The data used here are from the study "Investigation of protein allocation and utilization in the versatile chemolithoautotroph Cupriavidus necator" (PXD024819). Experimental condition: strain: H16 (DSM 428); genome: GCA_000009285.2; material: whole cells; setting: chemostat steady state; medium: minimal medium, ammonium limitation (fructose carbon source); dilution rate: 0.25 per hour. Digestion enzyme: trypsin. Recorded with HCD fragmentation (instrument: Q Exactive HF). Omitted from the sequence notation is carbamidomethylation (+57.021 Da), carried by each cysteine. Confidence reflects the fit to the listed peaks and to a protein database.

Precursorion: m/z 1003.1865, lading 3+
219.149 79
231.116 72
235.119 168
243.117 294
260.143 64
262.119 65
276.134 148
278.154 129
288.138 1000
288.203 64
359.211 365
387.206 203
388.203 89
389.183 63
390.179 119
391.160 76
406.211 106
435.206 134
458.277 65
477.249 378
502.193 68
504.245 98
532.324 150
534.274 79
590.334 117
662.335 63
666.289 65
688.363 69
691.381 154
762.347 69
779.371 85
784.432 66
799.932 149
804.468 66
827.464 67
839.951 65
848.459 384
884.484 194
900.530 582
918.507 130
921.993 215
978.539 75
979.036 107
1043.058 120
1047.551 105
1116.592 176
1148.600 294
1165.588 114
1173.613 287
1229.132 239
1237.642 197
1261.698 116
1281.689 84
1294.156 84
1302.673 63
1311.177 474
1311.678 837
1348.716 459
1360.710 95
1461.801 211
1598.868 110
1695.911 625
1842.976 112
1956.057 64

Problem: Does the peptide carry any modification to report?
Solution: Nope.

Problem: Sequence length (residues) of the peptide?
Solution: It has 26 residues.

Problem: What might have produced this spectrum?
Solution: VGMVFQNFELFPHLSITENLTIAQMK (99%)

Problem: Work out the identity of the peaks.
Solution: 231.116 internal MV; 235.119 internal PH; 260.143 a3; 262.119 internal NF; 276.134 internal FQ; 278.154 y2; 288.138 b3; 359.211 a4; 387.206 b4; 388.203 y3-H2O; 389.183 y3-NH3; 390.179 internal FQN; 391.160 internal NFE; 406.211 y3; 435.206 internal GMVF; 477.249 y4; 504.245 internal NFEL; 534.274 b5; 590.334 y5; 662.335 b6; 691.381 y6; 799.932 y14²⁺; 804.468 y7; 839.951 y15-NH3²⁺; 848.459 y15²⁺; 918.507 y8; 921.993 y16²⁺; 978.539 y17²⁺; 979.036 y17²⁺ iso1; 1043.058 y18²⁺; 1047.551 y9; 1116.592 y19²⁺; 1148.600 y10; 1173.613 y20²⁺; 1229.132 y21-NH3²⁺; 1237.642 y21²⁺; 1302.673 y22-NH3²⁺; 1311.177 y22²⁺; 1311.678 y22²⁺ iso1; 1348.716 y12; 1360.710 y23²⁺; 1461.801 y13; 1598.868 y14; 1695.911 y15; 1842.976 y16; 1956.057 y17

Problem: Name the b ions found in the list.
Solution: b3, b4, b5 and b6.